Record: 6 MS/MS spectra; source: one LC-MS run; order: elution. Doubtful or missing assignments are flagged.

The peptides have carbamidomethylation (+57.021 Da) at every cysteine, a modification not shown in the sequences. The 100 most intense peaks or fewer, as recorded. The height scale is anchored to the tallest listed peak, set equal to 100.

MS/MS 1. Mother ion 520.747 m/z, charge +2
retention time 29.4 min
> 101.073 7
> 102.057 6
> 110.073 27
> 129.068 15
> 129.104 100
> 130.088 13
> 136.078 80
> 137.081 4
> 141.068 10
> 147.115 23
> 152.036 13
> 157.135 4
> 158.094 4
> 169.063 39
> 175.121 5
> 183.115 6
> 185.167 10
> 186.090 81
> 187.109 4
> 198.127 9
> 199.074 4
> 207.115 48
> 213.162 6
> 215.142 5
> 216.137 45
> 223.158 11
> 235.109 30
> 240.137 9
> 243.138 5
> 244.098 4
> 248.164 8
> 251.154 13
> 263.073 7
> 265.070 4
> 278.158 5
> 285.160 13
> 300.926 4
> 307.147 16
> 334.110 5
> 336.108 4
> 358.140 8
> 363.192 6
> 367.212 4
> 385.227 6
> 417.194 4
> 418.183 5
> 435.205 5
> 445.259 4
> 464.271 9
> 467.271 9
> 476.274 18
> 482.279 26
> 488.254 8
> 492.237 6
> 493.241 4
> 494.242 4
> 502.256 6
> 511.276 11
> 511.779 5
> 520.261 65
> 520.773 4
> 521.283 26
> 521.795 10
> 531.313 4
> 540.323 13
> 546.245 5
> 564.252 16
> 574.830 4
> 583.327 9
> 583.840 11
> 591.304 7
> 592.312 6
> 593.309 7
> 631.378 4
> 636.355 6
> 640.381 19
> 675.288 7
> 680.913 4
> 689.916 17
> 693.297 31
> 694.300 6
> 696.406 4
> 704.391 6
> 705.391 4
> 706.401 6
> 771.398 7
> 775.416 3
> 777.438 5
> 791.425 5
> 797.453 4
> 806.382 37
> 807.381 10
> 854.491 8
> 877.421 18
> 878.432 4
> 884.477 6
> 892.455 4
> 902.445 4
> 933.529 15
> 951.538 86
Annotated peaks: 147.115 y1 +K | 307.147 y2 +C | 435.205 y3 +Q | 564.252 y4 +E | 693.297 y5 +E | 806.382 y6 +I | 877.421 y7 +A | 235.109 b2 +YA | 129.104 y1-H2O | 130.088 y1-NH3 | 417.194 y3-H2O | 418.183 y3-NH3 | 546.245 y4-H2O | 675.288 y5-H2O | 207.115 a2 | 101.073 imm Q | 102.057 imm E | 136.078 imm Y | 137.081 imm Y isotope | 694.300 y5 isotope | 807.381 y6 isotope | 878.432 y7 isotope
Putative IDs:
  YAIEEQCK [99%]
Elemental formula: C44H69N11O16S | Calculated mass: 1039.4644 Da | Cleavages seen: 7 of 7
Likely co-fragmented peptide: M(ox)DALVESEK (2+, m/z 519.25): 263.073 b2 | 334.110 b3 | 363.192 y3 | 492.237 y4 | 591.304 y5 | 704.391 y6

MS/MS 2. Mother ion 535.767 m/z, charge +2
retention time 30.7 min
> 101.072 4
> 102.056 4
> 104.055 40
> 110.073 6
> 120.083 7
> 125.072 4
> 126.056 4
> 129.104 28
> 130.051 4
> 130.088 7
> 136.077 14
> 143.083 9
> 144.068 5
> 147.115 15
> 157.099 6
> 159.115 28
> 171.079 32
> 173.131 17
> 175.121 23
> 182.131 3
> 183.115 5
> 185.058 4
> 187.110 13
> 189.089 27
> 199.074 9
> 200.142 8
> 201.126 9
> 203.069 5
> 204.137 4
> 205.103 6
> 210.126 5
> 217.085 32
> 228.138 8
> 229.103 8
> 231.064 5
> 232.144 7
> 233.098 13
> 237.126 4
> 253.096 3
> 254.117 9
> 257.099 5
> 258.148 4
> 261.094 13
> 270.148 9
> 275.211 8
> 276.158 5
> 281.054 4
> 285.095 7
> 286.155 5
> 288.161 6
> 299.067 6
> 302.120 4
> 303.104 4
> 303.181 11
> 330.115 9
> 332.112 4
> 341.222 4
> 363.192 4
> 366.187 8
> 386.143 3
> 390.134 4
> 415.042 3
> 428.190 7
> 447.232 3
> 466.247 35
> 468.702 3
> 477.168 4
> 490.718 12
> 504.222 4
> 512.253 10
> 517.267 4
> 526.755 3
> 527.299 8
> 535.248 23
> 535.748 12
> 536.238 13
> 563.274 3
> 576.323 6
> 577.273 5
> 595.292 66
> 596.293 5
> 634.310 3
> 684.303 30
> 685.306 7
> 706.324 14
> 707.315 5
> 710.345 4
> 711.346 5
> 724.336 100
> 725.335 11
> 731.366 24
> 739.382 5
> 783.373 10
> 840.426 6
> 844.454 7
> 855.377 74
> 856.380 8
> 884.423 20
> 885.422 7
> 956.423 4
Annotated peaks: 175.121 y1 +R | 512.253 y4 +SSY | 684.303 y6 +GD | 783.373 y7 +V | 884.423 y8 +T | 187.110 b2 +SV | 288.161 b3 +T | 270.148 b3-H2O | 159.115 a2 | 136.077 imm Y | 685.306 y6 isotope | 885.422 y8 isotope
Putative IDs:
  SVTVGDSSYR [98%]
Elemental formula: C44H71N13O18 | Calculated mass: 1069.5040 Da | Cleavages seen: 5 of 9

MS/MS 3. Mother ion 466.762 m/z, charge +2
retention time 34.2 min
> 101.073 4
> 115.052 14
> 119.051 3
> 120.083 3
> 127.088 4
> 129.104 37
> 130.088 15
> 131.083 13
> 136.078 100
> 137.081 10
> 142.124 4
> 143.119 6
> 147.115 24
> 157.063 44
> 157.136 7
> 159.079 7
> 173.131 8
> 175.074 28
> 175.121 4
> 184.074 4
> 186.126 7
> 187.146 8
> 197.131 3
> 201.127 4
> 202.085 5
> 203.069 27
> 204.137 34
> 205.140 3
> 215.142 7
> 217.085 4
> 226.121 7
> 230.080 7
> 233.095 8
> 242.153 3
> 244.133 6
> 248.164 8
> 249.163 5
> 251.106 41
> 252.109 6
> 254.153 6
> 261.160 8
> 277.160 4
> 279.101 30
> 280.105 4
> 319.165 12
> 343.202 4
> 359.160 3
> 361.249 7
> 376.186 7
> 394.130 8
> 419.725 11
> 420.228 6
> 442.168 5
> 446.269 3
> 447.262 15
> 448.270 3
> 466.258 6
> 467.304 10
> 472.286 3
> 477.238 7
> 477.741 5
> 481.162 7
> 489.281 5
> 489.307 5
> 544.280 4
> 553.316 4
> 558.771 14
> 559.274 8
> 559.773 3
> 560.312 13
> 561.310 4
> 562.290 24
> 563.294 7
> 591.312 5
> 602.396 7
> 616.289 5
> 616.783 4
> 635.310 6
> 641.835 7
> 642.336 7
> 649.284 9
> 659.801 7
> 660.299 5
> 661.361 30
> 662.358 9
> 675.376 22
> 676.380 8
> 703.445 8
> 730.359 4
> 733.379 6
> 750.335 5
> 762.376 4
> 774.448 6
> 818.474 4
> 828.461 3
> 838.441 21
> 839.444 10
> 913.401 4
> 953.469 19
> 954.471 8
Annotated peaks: 147.115 y1 +K | 248.164 y2 +T | 361.249 y3 +L | 489.307 y4 +Q | 602.396 y5 +I | 703.445 y6 +T | 818.474 y7 +D | 230.080 b2 +ND | 129.104 y1-H2O | 130.088 y1-NH3 | 472.286 y4-NH3 | 202.085 a2 | 101.073 imm Q
Putative IDs:
  NDTIQLTK [90%]
Elemental formula: C39H69N11O15 | Calculated mass: 931.4975 Da | Cleavages seen: 7 of 7

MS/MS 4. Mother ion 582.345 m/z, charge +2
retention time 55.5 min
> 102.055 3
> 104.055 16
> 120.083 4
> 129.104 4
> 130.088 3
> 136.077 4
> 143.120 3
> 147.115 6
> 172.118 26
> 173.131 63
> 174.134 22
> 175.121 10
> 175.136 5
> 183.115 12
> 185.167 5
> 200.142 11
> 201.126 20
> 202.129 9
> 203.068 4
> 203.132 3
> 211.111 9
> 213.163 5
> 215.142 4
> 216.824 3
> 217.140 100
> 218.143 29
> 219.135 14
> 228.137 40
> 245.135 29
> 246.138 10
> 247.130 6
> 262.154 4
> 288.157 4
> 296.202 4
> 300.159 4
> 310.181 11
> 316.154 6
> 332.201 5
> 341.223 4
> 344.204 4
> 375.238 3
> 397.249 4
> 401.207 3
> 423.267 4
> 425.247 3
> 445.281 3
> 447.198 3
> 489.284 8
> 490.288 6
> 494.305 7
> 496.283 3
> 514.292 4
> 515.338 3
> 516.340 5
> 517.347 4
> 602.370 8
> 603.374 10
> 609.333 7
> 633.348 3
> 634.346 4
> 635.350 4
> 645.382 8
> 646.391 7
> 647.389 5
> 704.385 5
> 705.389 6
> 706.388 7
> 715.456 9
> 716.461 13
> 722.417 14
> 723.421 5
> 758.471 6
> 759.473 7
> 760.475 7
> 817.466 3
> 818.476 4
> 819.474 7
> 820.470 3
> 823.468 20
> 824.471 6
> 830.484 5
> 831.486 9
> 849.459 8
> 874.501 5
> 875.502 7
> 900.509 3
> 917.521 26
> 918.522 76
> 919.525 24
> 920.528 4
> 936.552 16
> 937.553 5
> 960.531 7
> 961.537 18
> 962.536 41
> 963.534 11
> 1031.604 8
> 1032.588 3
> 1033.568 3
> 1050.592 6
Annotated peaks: 147.115 y1 +K | 310.181 y2 +Y | 423.267 y3 +L | 494.305 y4 +A | 609.333 y5 +D | 722.417 y6 +L | 823.468 y7 +T | 936.552 y8 +L | 1050.592 y9 +N | 228.137 b2 +LN | 341.223 b3 +L | 129.104 y1-H2O | 130.088 y1-NH3 | 705.389 y6-NH3 | 1032.588 y9-H2O | 1033.568 y9-NH3 | 211.111 b2-NH3 | 425.247 b4-NH3 | 200.142 a2 | 300.159 int(LDA) | 401.207 int(TLDA) | 136.077 imm Y | 723.421 y6 isotope | 824.471 y7 isotope | 937.553 y8 isotope
Putative IDs:
  LNLTLDALYK [99%]
Elemental formula: C54H90N12O16 | Calculated mass: 1162.6598 Da | Cleavages seen: 9 of 9

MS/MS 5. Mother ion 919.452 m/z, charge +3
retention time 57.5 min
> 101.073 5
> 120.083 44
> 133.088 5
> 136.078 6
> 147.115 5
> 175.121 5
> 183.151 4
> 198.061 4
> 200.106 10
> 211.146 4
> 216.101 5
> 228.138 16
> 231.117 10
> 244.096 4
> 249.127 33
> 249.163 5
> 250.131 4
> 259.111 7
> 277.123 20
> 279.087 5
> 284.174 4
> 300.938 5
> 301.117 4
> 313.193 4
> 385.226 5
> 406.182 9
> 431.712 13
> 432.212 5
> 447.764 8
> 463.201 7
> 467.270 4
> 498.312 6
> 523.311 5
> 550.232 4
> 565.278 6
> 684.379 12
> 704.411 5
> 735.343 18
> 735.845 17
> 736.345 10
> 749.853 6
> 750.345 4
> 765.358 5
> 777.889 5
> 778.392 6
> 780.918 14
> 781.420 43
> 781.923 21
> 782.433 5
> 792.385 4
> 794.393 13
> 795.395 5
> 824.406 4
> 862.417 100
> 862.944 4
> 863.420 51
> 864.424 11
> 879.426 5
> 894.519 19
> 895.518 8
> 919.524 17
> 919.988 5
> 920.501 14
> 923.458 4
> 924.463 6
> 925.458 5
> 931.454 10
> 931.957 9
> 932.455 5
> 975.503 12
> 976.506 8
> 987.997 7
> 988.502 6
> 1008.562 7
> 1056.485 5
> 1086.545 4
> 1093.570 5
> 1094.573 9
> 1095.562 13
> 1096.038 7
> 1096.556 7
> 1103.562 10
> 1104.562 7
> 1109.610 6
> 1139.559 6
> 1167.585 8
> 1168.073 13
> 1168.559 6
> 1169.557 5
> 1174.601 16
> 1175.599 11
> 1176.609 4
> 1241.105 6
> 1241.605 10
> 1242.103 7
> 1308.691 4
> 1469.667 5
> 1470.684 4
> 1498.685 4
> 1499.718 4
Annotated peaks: 175.121 y1 +R | 565.278 y4 +FNE | 765.358 y6 +AE | 862.417 y7 +P | 431.712 y7++ | 975.503 y8 +I | 1103.562 y9 +Q | 1174.601 y10 +A | 794.393 y14++ | 279.087 b2 +MM(ox) | 1056.485 b9 | 1469.667 b13 | 735.343 b13++ | 1086.545 y9-NH3 | 463.201 b8-H2O++ | 987.997 b18-NH3++ | 301.117 int(DQG) | 313.193 int(IAQ) | 101.073 imm Q | 120.083 imm F | 432.212 y7++ isotope | 735.845 b13++ isotope | 736.345 b13++ 2nd isotope | 863.420 y7 isotope | 864.424 y7 2nd isotope | 976.506 y8 isotope | 988.502 b18-NH3++ isotope | 1104.562 y9 isotope | 1175.599 y10 isotope | 1176.609 y10 2nd isotope
Putative IDs:
  MM(ox)MIDHPAILDQGIAQIPAEFNER [55%]
  M(ox)MMIDHPAILDQGIAQIPAEFNER [30%]
  something else [15%]

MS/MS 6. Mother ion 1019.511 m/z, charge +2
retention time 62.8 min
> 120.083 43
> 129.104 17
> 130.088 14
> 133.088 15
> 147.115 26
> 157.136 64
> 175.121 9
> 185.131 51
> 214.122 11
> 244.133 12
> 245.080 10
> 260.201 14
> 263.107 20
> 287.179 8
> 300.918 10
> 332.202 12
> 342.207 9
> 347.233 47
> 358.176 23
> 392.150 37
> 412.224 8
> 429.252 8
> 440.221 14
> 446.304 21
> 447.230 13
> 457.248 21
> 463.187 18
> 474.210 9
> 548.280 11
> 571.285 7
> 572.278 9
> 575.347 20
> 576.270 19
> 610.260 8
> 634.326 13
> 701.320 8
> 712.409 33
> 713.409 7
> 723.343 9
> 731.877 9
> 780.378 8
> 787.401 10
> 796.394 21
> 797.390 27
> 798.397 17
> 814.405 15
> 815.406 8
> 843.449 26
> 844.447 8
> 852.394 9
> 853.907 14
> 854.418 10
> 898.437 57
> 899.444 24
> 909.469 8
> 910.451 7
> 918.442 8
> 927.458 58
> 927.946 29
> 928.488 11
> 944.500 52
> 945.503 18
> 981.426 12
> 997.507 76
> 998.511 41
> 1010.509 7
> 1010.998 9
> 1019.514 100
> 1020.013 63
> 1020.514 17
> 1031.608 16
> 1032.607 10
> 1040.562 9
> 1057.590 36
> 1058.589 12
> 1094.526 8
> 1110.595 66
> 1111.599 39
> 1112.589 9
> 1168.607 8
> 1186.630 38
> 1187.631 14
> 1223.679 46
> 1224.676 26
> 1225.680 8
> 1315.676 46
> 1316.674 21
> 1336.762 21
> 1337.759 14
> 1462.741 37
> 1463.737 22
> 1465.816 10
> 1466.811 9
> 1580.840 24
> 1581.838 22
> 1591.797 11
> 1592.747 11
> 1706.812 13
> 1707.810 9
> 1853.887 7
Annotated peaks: 147.115 y1 +K | 260.201 y2 +L | 347.233 y3 +S | 446.304 y4 +V | 575.347 y5 +E | 712.409 y6 +H | 843.449 y7 +M | 944.500 y8 +T | 1057.590 y9 +L | 1186.630 y10 +E | 1315.676 y11 +E | 1462.741 y12 +F | 731.877 y12++ | 1591.797 y13 +E | 796.394 y13++ | 1706.812 y14 +D | 853.907 y14++ | 1853.887 y15 +F | 927.458 y15++ | 185.131 b2 +AI | 332.202 b3 +F | 447.230 b4 +D | 576.270 b5 +E | 723.343 b6 +F | 852.394 b7 +E | 981.426 b8 +E | 1094.526 b9 +L | 129.104 y1-H2O | 130.088 y1-NH3 | 1040.562 y9-NH3 | 1168.607 y10-H2O | 787.401 y13-H2O++ | 918.442 y15-H2O++ | 157.136 a2 | 548.280 a5 | 1010.509 parent-H2O++ | 1010.998 parent-NH3++ | 1019.514 parent++ | 245.080 int(DE) | 263.107 int(FD) | 392.150 int(FDE) | 120.083 imm F | 713.409 y6 isotope | 844.447 y7 isotope | 945.503 y8 isotope | 1020.013 parent++ isotope | 1020.514 parent++ 2nd isotope | 1058.589 y9 isotope | 1187.631 y10 isotope | 1316.674 y11 isotope | 1463.737 y12 isotope | 1707.810 y14 isotope
Putative IDs:
  AIFDEFEELTMHEVSLK [99%]
Elemental formula: C92H140N20O30S | Calculated mass: 2036.9765 Da | Cleavages seen: 15 of 16

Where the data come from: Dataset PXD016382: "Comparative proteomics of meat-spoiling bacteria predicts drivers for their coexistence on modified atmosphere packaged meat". Sample conditions: material: bacterial cells; medium: meat simulation medium; time: exponential growth phase. Cleaved with trypsin. How were the spectra acquired? On Q Exactive HF-X, using HCD.